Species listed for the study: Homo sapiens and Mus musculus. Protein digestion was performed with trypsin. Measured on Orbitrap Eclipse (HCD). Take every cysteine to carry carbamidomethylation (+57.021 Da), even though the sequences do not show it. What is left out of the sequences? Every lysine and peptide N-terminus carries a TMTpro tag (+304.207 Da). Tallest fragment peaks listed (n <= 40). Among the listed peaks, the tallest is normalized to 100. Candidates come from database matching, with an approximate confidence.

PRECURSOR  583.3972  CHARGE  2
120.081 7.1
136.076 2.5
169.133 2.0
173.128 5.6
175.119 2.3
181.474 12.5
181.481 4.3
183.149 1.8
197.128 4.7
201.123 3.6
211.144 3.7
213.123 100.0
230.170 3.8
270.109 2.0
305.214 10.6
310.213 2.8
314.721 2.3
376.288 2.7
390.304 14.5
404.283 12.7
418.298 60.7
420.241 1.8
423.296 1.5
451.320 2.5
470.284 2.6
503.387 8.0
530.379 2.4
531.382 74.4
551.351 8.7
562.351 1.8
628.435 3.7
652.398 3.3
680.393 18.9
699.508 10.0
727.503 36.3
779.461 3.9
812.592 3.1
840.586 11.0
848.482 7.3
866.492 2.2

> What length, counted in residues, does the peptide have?
Its length is 8 residues.

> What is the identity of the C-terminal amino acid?
Proline, i.e. P.

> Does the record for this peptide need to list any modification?
No, none to report.

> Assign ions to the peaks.
169.133	PV-CO internal
183.149	IP-CO internal
197.128	PV internal
211.144	IP internal
213.123	y2
305.214	whole tag
310.213	IPV internal
390.304	a1
418.298	b1
423.296	IPVI internal
503.387	a2
531.382	b2
628.435	b3
699.508	a4
727.503	b4
812.592	a5
840.586	b5

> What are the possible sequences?
1) LIPVILPP (0.98)

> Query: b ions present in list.
b1, b2, b3, b4 and b5.

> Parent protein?
Capping protein inhibiting regulator of actin like (Cracdl, E9Q3M9, Mus musculus), residues 999 to 1006.

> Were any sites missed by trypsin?
No.